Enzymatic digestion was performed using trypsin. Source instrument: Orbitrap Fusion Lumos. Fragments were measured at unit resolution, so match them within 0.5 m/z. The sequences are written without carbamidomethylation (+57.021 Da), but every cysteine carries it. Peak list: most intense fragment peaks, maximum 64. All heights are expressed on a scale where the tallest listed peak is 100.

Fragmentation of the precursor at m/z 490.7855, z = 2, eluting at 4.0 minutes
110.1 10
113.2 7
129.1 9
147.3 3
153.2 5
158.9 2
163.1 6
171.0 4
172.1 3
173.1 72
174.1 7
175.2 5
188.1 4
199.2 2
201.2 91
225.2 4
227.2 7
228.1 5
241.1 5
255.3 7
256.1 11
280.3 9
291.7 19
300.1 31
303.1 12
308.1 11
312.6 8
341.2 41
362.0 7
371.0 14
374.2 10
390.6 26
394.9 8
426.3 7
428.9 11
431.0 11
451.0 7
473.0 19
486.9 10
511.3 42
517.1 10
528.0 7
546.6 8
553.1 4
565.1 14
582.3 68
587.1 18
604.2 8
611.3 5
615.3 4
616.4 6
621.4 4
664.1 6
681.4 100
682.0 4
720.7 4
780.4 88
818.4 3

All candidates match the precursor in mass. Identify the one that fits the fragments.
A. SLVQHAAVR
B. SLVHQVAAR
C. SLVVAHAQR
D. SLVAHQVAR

Option: C; peptide: SLVVAHAQR.

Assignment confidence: 99%
Explained peaks: 110.1 (immonium H) | 173.1 (a2) | 201.2 (b2) | 256.1 (y4^2) | 291.7 (y5^2) | 300.1 (b3) | 303.1 (y2) | 341.2 (y6^2) | 374.2 (y3) | 511.3 (y4) | 582.3 (y5) | 681.4 (y6) | 780.4 (y7)